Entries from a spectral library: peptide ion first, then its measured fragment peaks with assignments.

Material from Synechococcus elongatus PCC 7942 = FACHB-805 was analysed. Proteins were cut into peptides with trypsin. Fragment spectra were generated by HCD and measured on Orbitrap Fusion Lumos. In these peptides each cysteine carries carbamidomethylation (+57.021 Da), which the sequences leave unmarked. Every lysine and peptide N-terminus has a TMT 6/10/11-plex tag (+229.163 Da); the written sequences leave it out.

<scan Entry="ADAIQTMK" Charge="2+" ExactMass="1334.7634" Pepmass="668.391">
<masses>112.09 120.08 158.09 173.15 175.12 176.16 186.15 188.16 199.14 229.17 230.17 257.16 273.21 274.19 286.15 287.19 296.16 301.21 330.27 344.25 356.23 367.23 372.28 376.28 395.23 400.28 415.23 416.23 459.28 487.27 507.32 528.33 572.36 600.36 608.36 634.36 635.36 645.37 646.38 659.39 675.40 700.42 719.40 728.41 736.42 746.44 801.47 811.45 829.46 849.51 920.54 935.47 960.50 978.51 1035.57 1106.61 1112.59 1160.63 1162.64 1163.63 1176.61 1177.63 1178.64 1180.65</masses>
<heights>4 3 9 5 41 7 7 6 3 3 100 20 14 3 3 5 7 19 5 5 4 14 4 29 17 4 3 62 10 40 17 7 12 35 26 6 17 3 7 10 5 5 6 28 26 5 3 4 14 11 19 4 8 7 13 11 4 5 5 7 7 26 59 55</heights>
<assignment>"" "" "" "" "" "" "" "" "" "" "tag ion" "" "a1" "" "" "" "" "b1" "" "" "" "" "" "y1" "" "" "" "b2" "a3" "b3" "y2" "" "a4" "b4" "y3" "" "" "" "" "p-H2O++" "" "a5" "y4-NH3" "b5" "y4" "" "a6" "b6-H2O" "b6" "y5" "y6" "" "b7" "" "y7" "" "" "" "" "" "" "" "" ""</assignment>
</scan>
Estimated confidence: very strong